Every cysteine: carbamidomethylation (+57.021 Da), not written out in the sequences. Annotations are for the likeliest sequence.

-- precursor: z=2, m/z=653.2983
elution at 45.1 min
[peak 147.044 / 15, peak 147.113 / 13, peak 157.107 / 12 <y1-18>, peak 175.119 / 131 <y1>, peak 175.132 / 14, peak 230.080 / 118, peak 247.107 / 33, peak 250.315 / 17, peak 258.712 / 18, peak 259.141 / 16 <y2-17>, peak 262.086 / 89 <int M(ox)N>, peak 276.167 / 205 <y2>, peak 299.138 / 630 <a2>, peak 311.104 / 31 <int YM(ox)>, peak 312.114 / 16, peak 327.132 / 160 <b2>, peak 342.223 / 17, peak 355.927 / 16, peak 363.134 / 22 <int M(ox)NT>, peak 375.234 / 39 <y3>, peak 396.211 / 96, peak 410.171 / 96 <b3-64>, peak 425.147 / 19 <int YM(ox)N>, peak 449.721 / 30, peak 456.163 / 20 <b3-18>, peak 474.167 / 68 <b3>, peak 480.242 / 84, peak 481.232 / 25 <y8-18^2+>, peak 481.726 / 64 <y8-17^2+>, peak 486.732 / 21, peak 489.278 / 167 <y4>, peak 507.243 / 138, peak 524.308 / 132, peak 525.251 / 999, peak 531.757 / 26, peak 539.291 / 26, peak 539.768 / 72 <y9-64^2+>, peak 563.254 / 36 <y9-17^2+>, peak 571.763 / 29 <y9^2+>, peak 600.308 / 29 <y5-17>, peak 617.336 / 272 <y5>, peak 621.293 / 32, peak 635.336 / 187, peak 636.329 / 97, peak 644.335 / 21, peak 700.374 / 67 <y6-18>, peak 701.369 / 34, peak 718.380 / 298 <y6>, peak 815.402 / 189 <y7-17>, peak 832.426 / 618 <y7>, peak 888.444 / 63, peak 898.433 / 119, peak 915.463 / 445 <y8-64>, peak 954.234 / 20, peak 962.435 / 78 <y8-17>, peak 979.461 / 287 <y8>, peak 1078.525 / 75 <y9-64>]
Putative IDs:
* YYM(ox)NTQNVTR [0.99]
Modifications: oxidation on M3 | Cleavages seen: 9 of 9 | Protein: Outer membrane protein beta-barrel domain-containing protein (B9G79_09355, A0A1Z3N8J2) | Residues: 150-159 | Observed mass: 1304.582 Da

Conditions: Conditions of this sample: organism: Bdellovibrio bacteriovorus; material: cells; extract: whole cell extract; method: Q Exactive, HCD, 120 min gradient. Cleavage enzyme: trypsin. How were the ions fragmented? By HCD.